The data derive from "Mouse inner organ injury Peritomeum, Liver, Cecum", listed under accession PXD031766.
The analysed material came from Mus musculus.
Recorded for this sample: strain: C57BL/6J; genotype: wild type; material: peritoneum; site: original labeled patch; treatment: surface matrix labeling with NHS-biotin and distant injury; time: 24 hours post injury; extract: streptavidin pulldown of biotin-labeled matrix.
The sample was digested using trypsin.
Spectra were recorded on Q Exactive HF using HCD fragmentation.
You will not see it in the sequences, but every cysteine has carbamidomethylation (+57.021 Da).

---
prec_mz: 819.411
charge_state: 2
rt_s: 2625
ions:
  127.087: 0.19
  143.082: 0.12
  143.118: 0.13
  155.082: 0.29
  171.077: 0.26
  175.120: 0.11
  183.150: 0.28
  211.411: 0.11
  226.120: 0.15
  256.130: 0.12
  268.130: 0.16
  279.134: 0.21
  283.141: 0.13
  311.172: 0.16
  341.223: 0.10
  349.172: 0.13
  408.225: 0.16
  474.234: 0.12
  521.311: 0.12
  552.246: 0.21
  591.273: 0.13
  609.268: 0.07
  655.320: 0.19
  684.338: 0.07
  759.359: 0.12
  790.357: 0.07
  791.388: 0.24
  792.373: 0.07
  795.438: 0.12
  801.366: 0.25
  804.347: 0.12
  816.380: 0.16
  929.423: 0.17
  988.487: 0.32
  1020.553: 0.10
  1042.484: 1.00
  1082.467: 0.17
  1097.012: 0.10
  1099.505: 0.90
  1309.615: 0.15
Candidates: no peptide assigned
Observed mass: 1636.807 Da